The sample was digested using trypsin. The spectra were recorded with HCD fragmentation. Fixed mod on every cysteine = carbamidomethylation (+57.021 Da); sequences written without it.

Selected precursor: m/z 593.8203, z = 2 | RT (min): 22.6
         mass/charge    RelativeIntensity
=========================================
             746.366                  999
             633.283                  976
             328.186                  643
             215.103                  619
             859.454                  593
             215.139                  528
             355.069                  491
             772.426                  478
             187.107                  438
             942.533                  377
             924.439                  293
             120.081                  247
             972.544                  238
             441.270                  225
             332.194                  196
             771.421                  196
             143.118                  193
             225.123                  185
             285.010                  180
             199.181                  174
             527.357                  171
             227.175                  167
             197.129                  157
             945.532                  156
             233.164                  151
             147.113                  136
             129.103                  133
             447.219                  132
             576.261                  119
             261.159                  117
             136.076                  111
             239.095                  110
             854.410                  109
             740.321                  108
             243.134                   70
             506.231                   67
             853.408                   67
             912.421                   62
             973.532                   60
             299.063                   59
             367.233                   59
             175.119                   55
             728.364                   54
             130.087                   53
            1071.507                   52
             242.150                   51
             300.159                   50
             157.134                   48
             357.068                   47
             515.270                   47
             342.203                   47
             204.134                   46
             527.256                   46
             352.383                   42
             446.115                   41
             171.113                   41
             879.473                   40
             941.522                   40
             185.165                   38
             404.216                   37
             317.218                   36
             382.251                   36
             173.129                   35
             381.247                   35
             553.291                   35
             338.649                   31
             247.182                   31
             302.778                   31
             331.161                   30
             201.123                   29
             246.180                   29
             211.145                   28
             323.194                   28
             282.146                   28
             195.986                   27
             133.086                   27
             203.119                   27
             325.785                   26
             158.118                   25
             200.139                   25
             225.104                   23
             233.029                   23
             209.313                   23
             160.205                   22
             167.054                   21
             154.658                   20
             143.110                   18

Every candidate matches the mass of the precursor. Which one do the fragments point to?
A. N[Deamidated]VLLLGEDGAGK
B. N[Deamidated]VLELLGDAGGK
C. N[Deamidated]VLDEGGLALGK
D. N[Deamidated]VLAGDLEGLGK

A: N[Deamidated]VLLLGEDGAGK.

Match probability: 0.99
What each peak is: y8 746.366 | y7 633.283 | b3 328.186 | b2 215.103 | y9 859.454 | a2 187.107 | y10 972.544 | b4 441.270 | y4 332.194 | LG-CO internal 143.118 | LL-CO internal 199.181 | LL internal 227.175 | y1 147.113 | y1-H2O 129.103 | y5 447.219 | y6 576.261 | y8-H2O 728.364 | y1-NH3 130.087 | y2 204.134 | LG internal 171.113